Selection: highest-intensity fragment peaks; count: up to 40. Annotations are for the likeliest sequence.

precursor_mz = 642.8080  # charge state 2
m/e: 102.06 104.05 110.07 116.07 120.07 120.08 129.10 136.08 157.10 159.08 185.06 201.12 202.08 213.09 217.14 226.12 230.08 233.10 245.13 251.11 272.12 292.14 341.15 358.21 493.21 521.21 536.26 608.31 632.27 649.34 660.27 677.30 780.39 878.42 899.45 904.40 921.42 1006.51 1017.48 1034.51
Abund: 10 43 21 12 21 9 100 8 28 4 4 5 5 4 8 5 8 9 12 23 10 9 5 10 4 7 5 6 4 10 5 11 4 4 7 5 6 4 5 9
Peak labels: 120.07 -> y1 +T | 251.11 -> y2 +M | 608.31 -> y5 +PFI | 899.45 -> y8 +PGH | 157.10 -> b2 +GV | 272.12 -> b3 +D | 677.30 -> b7 | 921.42 -> b9 +PF | 1034.51 -> b10 +I | 102.06 -> y1-18 | 233.10 -> y2-18 | 660.27 -> b7-17 | 904.40 -> b9-17 | 1017.48 -> b10-17 | 129.10 -> a2 | 1006.51 -> a10 | 202.08 -> int DN-28 | 230.08 -> int DN | 245.13 -> int PF | 292.14 -> int PGH | 358.21 -> int PFI | 536.26 -> int PGHPF | 649.34 -> int PGHPFI | 104.05 -> imm M | 110.07 -> imm H | 120.08 -> imm F
Peptide candidates:
1) GVDNPGHPFIMT - 0.99
Modifications: none | Elemental formula: C57H85N15O17S | Precursor error: +3.6 ppm | Matched intensity: 83% | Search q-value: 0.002 | Protein: creatine kinase (C7ASM1) | Position in protein: 60-71

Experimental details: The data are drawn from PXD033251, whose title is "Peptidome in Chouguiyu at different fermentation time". The sample was taken from Siniperca chuatsi. Which protease was used? None; the peptides were measured undigested. Measured on Q Exactive HF (HCD).